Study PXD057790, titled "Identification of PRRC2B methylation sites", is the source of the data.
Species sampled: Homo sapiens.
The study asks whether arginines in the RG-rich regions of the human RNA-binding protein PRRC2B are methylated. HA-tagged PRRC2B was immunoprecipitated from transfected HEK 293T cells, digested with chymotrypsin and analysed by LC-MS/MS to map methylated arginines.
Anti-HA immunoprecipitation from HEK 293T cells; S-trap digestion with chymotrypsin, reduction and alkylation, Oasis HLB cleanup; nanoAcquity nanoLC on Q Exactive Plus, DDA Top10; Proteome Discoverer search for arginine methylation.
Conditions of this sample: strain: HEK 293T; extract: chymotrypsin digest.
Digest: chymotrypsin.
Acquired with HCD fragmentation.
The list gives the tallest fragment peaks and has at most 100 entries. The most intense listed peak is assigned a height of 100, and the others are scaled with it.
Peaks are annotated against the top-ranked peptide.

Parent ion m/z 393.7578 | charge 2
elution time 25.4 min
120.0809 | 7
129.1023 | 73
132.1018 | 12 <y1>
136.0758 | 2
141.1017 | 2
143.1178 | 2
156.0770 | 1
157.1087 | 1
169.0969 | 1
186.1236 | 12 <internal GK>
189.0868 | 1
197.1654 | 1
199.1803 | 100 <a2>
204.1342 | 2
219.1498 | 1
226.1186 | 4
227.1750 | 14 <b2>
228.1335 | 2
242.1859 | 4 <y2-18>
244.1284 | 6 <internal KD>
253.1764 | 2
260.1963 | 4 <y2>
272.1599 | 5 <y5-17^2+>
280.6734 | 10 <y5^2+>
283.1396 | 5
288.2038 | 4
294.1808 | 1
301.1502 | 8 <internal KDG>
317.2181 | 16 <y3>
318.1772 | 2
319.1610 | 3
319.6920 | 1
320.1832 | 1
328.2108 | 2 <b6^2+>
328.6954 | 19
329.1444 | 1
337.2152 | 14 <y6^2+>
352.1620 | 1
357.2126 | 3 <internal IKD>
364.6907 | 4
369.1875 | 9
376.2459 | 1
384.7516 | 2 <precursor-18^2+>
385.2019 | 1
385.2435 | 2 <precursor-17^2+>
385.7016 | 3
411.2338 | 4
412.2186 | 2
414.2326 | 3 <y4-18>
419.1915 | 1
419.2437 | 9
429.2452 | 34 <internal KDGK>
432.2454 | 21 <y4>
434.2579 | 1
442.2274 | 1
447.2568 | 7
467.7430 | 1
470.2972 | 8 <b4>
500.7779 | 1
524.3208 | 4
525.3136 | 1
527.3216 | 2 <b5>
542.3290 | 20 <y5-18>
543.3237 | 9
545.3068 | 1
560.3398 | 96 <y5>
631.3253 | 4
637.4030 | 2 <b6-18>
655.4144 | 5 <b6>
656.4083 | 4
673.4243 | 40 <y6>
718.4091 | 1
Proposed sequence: LIKDGKL
How sure: 0.99
Modified residues: none
Chemical formula: C36H67N9O10
Calculated monoisotopic mass: 785.5011 Da
Mass error: -0.1 ppm
Intensity explained: 68%
Bond coverage: 6 of 6
From protein: Large ribosomal subunit protein uL3 (RPL3, P39023)
Location: 292-298
Taxon: Homo sapiens
Neutral mass: 785.501 Da